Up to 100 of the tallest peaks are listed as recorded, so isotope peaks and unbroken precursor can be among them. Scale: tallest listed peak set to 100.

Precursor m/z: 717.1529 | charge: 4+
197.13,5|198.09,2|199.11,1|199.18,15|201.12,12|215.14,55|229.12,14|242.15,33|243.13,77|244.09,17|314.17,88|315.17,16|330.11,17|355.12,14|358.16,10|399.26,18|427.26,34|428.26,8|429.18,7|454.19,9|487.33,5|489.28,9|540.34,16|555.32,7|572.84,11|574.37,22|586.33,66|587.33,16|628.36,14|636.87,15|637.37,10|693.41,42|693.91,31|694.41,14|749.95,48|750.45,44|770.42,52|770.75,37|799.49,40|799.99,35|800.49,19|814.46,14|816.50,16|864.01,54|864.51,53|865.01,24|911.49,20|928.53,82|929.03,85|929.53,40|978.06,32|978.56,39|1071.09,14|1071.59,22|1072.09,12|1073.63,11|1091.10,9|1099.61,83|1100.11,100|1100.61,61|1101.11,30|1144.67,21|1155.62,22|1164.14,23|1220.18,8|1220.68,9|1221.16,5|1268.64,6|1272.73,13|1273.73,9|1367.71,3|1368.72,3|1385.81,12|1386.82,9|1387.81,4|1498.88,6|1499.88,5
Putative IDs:
#1 LEALLQGGEVEEVILQAEKELSLARK, probability 0.99
Modified residues: none
Chemical formula: C126H217N33O42
Calculated mass: 2864.5859 Da
Source protein: NADH dehydrogenase [ubiquinone] 1 alpha subcomplex subunit 5 (Ndufa5, Q9CPP6)
Residues: 68-93
Organism: Mus musculus
Measured neutral mass: 2864.582 Da
Order taken from the database: L1-E2, G8-E9, E18-K19, E20-L21, L23-K26
Peak assignments: 1100.11 (y20++ isotope); 314.17 (b3); 929.03 (y16++ isotope); 1099.61 (y20++); 928.53 (y16++); 243.13 (b2); 1100.61 (y20++ 2nd isotope); 215.14 (a2); 864.01 (y15++); 864.51 (y15++ isotope); 749.95 (y13++); 750.45 (y13++ isotope); 693.41 (y12++); 929.53 (y16++ 2nd isotope); 799.49 (y14++); 978.56 (y17++ isotope); 799.99 (y14++ isotope); 427.26 (b4); 242.15 (LQ internal); 978.06 (y17++); 693.91 (y12++ isotope); 1101.11 (y20++ 3rd isotope); 865.01 (y15++ 2nd isotope); 574.37 (y5); 1071.59 (y19++ isotope); 1144.67 (y10); 911.49 (b9); 800.49 (y14++ 2nd isotope); 399.26 (a4); 244.09 (GGE internal); 540.34 (b5); 315.17 (b3 isotope); 816.50 (y7); 636.87 (y11++); 694.41 (y12++ 2nd isotope); 229.12 (EV internal); 628.36 (y11-NH3++); 1071.09 (y19++); 1272.73 (y11); 201.12 (LS internal); 1072.09 (y19++ 2nd isotope); 1385.81 (y12); 572.84 (y10++); 1073.63 (y9); 637.37 (y11++ isotope); 358.16 (EVE internal); 1386.82 (y12 isotope); 1220.68 (y22++ isotope); 1273.73 (y11 isotope); 428.26 (SLAR internal); 1220.18 (y22++); 1268.64 (b12); 487.33 (y4); 1387.81 (y12 2nd isotope); 1367.71 (b13); 1368.72 (b13 isotope)

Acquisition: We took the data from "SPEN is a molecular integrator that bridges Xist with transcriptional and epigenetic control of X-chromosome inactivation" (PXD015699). Organism: Mus musculus. Conditions of this sample: material: nuclear extract; extract: GFP-trap immunoprecipitate. Proteins were digested with trypsin. The instrument was Q Exactive HF-X, and the fragmentation method was HCD.